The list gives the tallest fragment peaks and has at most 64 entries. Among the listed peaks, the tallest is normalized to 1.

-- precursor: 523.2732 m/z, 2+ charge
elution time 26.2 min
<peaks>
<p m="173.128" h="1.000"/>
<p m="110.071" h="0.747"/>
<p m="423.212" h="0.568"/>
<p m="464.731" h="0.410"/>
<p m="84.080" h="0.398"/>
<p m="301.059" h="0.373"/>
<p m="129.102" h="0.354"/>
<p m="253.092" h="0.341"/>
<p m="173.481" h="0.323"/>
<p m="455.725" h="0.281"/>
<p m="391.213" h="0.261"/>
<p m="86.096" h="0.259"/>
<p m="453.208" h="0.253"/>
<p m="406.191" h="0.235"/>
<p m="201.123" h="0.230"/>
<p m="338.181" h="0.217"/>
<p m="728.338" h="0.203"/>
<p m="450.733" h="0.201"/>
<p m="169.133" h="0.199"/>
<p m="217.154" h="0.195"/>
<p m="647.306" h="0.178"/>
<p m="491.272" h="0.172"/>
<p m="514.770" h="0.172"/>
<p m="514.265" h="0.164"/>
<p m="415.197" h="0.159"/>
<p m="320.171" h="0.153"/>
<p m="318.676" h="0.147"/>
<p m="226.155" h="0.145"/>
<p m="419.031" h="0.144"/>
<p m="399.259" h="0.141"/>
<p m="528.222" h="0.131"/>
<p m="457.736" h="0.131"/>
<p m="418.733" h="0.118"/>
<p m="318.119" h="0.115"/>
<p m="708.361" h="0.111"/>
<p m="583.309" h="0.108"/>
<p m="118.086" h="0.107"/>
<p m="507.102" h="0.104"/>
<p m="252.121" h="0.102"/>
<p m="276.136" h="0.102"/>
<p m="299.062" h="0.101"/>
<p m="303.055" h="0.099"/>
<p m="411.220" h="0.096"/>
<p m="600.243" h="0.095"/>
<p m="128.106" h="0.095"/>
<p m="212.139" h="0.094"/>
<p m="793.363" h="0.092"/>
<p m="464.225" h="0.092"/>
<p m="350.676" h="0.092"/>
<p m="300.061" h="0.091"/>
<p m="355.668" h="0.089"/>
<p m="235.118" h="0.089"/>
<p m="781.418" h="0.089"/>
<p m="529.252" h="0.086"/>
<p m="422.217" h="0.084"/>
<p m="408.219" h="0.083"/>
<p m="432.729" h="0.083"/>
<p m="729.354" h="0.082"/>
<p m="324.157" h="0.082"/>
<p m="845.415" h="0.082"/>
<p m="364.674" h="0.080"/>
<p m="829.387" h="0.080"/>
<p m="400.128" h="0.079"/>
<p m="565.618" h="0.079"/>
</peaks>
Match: SLHDM[+15.9949]KTVV - 0.99
Mods: oxidation on M5
Theoretical neutral mass: 1044.5274 Da
Intensity explained: 63%
Bond coverage: 7 of 8
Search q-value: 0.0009
Source protein: Transformation/transcription domain-associated protein (TRRAP, Q9Y4A5)
Position in protein: 2963-2971
Species: Homo sapiens
Order not fixed by the main ion series: S1-L2
What each peak is:
a2 173.128
immonium H 110.071
y7++ 423.212
b8++ 464.731
immonium K-NH3 84.080
int HD 253.092
b8-H2O++ 455.725
y7-CH4SO++ 391.213
immonium L/I 86.096
b4 453.208
b7-H2O++ 406.191
b2 201.123
b3 338.181
b6 728.338
y2 217.154
precursor-CH4SO++ 491.272
precursor-H2O++ iso1 514.770
precursor-H2O++ 514.265
b7++ 415.197
b3-H2O 320.171
int HDM[+15.9949]K 528.222
y6 708.361
y1 118.086
int M[+15.9949]K 276.136
b5 600.243
b6-H2O++ 355.668
y7-CH4SO 781.418
y7 845.415
b6++ 364.674
b7 829.387
int HDM[+15.9949] 400.128

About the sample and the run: The sample was taken from Homo sapiens. The sample: run type: fraction series; strain: SK-N-MC expressing HLA-A*02:01; material: cells; health: Ewing sarcoma; treatment: interferon gamma; dose: 100 IU/mL; time: 24 h; extract: HLA class I peptides (bb7.2 immunoprecipitation); fraction: 5. Peptides analyzed as is, no protease digest. Fragmentation: HCD; instrument: Orbitrap Fusion.